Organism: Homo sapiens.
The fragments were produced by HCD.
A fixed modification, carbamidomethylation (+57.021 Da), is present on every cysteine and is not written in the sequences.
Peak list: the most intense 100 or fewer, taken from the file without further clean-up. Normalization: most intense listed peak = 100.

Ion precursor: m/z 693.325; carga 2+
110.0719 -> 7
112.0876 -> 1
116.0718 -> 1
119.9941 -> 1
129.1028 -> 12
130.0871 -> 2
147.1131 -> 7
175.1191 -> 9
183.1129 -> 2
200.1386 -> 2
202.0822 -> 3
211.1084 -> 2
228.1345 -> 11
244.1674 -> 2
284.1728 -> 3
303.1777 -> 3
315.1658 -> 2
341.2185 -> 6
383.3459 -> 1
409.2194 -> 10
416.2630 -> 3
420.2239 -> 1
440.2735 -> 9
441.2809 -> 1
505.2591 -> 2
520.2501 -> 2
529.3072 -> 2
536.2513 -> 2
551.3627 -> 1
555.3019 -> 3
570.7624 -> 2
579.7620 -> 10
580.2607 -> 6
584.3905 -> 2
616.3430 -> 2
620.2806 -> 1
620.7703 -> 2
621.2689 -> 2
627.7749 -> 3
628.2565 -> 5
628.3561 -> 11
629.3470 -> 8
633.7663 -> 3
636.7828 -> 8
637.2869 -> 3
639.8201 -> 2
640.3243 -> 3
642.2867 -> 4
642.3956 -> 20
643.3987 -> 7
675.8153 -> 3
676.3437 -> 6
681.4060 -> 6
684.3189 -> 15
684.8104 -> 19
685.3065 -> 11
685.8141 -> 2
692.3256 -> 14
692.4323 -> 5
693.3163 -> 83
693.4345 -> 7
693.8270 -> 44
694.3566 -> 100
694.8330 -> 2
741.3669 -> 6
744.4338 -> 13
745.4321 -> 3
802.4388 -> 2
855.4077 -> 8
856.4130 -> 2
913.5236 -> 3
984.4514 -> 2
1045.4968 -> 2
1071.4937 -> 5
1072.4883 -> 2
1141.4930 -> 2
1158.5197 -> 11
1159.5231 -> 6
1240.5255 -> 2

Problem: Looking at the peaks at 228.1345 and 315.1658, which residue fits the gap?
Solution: Peak-to-peak difference 87.0313; matches serine (S), residue mass 87.0320.

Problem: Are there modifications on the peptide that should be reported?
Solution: No, none to report.

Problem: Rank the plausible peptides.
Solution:
1) LNSSENGEDRHK (high)

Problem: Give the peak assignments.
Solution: 147.1131 y1+ +K | 284.1728 y2+ +H | 440.2735 y3+ +R | 555.3019 y4+ +D | 741.3669 y6+ +GE | 855.4077 y7+ +N | 984.4514 y8+ +E | 1071.4937 y9+ +S | 536.2513 y9++ | 1158.5197 y10+ +S | 579.7620 y10++ | 636.7828 y11++ +N | 228.1345 b2+ +LN | 315.1658 b3+ +S | 129.1028 y1-H2O+ | 130.0871 y1-NH3+ | 1141.4930 y10-NH3+ | 570.7624 y10-H2O++ | 627.7749 y11-H2O++ | 211.1084 b2-NH3+ | 628.2565 b6-NH3+ | 200.1386 a2+ | 684.3189 parent-H2O++ | 684.8104 parent-NH3++ | 202.0822 int. NS | 110.0719 immonium H | 112.0876 immonium R-NH3 | 441.2809 y3+ isotope | 580.2607 y10++ isotope | 637.2869 y11++ isotope | 685.3065 parent-NH3++ isotope | 685.8141 parent-NH3++ 2nd isotope | 856.4130 y7+ isotope | 1072.4883 y9+ isotope | 1159.5231 y10+ isotope

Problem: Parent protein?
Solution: Arginine/serine-rich coiled-coil protein 2 (RSRC2, Q7L4I2), residues 102 to 113.

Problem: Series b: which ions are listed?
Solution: b2 and b3.